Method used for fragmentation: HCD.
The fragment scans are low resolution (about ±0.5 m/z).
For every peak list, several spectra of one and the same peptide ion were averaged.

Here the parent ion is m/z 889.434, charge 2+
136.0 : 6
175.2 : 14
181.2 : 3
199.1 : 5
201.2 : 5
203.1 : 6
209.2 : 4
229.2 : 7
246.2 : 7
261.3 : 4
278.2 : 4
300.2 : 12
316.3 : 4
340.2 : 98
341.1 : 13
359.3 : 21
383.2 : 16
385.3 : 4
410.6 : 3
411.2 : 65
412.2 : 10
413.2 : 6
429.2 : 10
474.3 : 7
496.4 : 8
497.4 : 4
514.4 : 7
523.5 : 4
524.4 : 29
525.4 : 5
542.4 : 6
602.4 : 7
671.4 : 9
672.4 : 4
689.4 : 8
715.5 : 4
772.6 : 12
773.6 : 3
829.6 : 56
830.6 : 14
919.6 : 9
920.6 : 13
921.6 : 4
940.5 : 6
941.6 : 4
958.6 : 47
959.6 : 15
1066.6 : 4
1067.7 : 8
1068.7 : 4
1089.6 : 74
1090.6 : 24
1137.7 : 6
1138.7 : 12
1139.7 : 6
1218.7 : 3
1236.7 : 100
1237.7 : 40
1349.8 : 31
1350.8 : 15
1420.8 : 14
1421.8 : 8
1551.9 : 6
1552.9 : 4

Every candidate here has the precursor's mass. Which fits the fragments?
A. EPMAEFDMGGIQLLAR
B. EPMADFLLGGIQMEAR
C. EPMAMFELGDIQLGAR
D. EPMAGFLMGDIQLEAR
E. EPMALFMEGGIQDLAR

EPMALFMEGGIQDLAR, option E.

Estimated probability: 0.99
Identified fragments:
175.2,y1
246.2,y2
359.3,y3
474.3,y4
602.4,y5
715.5,y6
772.6,y7
829.6,y8
958.6,y9
1089.6,y10
1236.7,y11
1349.8,y12
1420.8,y13
1551.9,y14
429.2,b4
542.4,b5
689.4,b6
229.2,y2-NH3
940.5,y9-H2O
1218.7,y11-H2O
209.2,b2-H2O
340.2,b3-H2O
411.2,b4-H2O
524.4,b5-H2O
671.4,b6-H2O
199.1,a2
514.4,a5
412.2,b4-H2O M+1
773.6,y7 M+1
830.6,y8 M+1
959.6,y9 M+1
1090.6,y10 M+1
1237.7,y11 M+1
1350.8,y12 M+1
1421.8,y13 M+1
1552.9,y14 M+1